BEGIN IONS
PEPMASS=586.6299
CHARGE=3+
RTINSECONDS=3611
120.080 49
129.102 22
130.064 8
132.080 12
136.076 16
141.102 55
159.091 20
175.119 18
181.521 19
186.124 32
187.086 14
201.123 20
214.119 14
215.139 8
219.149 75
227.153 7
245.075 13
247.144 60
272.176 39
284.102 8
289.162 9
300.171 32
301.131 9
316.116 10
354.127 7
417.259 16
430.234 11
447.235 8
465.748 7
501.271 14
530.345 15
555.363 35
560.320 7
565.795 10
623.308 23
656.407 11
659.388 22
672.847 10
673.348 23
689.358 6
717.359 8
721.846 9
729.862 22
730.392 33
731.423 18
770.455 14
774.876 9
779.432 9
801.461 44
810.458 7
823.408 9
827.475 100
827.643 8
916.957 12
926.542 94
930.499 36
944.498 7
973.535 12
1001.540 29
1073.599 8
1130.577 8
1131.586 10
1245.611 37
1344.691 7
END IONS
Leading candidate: LWNVDEAEAAEIKNR
Estimated confidence: 0.99
Runners-up: none close
Monoisotopic mass: 1756.8744 Da
Precursor mass error: -3.7 ppm
Share of listed intensity explained: 33%
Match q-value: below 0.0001
Organism: Toxoplasma gondii
Observed mass: 1756.868 Da
Order not fixed by the main ion series: L1-W2
Fragment annotation: 159.091 imm W; 175.119 y1; 272.176 a2; 289.162 y2; 300.171 b2; 316.116 DEA internal; 417.259 y3; 465.748 y8(2+); 501.271 y9(2+); 530.345 y4; 565.795 y10(2+); 623.308 y11(2+); 659.388 y5; 672.847 y12(2+); 729.862 y13(2+); 801.461 y7; 930.499 y8; 1001.540 y9; 1130.577 y10; 1131.586 y10 iso1; 1245.611 y11; 1344.691 y12
Further peaks fit a co-eluting peptide: VFVGNTPLAVR (2+, m/z 586.84): 247.144 b2; 555.363 y5; 656.407 y6; 770.455 y7; 827.475 y8; 926.542 y9

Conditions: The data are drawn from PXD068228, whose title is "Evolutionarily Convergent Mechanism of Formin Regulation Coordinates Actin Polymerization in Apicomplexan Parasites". Organism: Toxoplasma gondii ME49. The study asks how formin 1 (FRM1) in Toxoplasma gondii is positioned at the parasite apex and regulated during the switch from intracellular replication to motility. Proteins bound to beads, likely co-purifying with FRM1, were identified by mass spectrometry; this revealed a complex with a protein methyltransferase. Sample conditions: strain: ME49; extract: in-gel tryptic digest. The peptides come from proteins digested with trypsin. Which instrument? Orbitrap Eclipse.